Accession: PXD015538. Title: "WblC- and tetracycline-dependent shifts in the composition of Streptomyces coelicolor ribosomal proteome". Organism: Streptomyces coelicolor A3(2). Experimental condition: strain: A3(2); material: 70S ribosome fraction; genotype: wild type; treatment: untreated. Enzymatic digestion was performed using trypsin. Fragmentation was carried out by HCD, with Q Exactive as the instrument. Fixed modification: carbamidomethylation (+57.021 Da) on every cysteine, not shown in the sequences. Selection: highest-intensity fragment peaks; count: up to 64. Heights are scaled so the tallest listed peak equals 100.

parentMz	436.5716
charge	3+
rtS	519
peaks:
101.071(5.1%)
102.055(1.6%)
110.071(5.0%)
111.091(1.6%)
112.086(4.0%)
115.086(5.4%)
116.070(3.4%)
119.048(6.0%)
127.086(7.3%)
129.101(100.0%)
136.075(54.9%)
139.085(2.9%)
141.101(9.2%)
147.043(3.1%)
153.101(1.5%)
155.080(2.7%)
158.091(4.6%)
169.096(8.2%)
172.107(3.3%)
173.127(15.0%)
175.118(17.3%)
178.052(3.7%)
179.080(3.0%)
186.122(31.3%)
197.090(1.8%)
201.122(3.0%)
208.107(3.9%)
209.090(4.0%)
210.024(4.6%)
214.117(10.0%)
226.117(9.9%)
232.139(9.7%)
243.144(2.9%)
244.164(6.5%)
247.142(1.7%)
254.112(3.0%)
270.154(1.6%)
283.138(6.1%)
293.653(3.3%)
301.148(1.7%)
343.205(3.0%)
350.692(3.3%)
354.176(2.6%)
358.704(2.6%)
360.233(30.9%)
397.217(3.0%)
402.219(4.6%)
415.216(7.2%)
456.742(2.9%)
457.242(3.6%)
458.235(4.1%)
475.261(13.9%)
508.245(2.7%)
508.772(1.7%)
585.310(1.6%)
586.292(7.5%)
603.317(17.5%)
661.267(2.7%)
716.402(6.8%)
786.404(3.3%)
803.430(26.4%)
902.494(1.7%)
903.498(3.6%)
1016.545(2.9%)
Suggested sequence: YKNVSIQDKGR (prob. 0.99)
Mods: none | Chemical formula: C56H94N18O18 | Monoisotopic mass: 1306.6993 Da | Precursor mass error: -4.9 ppm | Source protein: Succinate dehydrogenase flavoprotein subunit (dhsA, Q9KZ90) | Location: 488-498 | Precursor neutral mass: 1306.693 Da | Stretches of unproven order: Y1-K2
Assigned peaks:
* 101.071 = imm Q
* 112.086 = imm R-NH3
* 136.075 = imm Y
* 158.091 = y1-NH3+
* 172.107 = y3-NH3++
* 173.127 = SI-CO internal
* 175.118 = y1+
* 186.122 = KG internal
* 201.122 = SI internal
* 214.117 = NV internal
* 232.139 = y2+
* 243.144 = KN internal
* 283.138 = NVS-H2O internal
* 293.653 = y5-NH3++
* 301.148 = NVS internal
* 343.205 = y3-NH3+
* 358.704 = y6++
* 360.233 = y3+
* 402.219 = y7++
* 458.235 = y4-NH3+
* 475.261 = y4+
* 508.772 = y9++
* 585.310 = y5-H2O+
* 586.292 = y5-NH3+
* 603.317 = y5+
* 716.402 = y6+
* 786.404 = y7-NH3+
* 803.430 = y7+
* 902.494 = y8+
* 1016.545 = y9+